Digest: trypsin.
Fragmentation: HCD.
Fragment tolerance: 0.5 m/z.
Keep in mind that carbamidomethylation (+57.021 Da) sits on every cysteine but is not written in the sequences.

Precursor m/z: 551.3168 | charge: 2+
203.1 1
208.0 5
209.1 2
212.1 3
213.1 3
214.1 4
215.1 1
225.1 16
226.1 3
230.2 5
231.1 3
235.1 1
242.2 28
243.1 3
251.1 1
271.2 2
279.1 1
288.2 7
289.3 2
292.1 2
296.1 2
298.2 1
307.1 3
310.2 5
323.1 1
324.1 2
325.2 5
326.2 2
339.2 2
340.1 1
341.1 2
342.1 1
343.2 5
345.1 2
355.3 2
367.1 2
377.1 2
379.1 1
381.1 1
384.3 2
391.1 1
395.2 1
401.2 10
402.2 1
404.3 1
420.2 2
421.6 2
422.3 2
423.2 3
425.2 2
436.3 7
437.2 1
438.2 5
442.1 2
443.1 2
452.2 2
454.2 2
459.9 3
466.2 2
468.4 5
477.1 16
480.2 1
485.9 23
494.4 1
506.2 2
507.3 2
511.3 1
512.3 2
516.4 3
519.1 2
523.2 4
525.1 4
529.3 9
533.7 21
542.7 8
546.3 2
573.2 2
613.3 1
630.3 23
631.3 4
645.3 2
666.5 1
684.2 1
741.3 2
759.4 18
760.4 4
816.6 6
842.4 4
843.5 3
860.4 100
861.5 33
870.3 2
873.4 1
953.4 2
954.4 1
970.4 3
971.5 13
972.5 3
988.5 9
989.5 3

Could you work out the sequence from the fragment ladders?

Given a precursor m/z of 551.3168 and a charge of 2+, the neutral mass equals 1100.619 Da.

y series, read from the C-terminus, starting from water plus a proton (19.018):
y2 288.2: +269.2 = a gap that may be L/I + R (this step gives no order)
y3 401.2: +113.0 = L/I
y4 529.3: +128.1 = K/Q
y5 630.3: +101.0 = T
y6 759.4: +129.1 = E
y7 860.4: +101.0 = T
y8 988.5: +128.1 = K/Q
Remainder from the last y ion to MH+: 113.1 = L/I

Reading from the N-terminal end, the b series starts at a proton (1.007):
b2 242.2: +241.2 = a gap that may be K/Q + L/I (this step gives no order)
b3 343.2: +101.0 = T

Partial sequence: L(K/Q)TET(K/Q)L{269.2}. Read L as L or I.

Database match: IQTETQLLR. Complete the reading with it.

269.2 = LR (calculated 269.185)
Peptide mass: 1100.619 Da (calculated).

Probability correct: 99%
Labelled peaks:
- a_2, 214.1
- b_2-NH3, 225.1
- b_2, 242.2
- y_2-NH3, 271.2
- y_2, 288.2
- b_3-H2O, 325.2
- b_3, 343.2
- y_3-NH3, 384.3
- y_3, 401.2
- y_3 M+1, 402.2
- y_8-H2O++, 485.9
- y_4-NH3, 512.3
- y_4, 529.3
- y_5, 630.3
- y_5 M+1, 631.3
- y_6, 759.4
- y_6 M+1, 760.4
- y_7-H2O, 842.4
- y_7, 860.4
- y_7 M+1, 861.5
- y_8-NH3, 971.5
- y_8-NH3 M+1, 972.5
- y_8, 988.5
- y_8 M+1, 989.5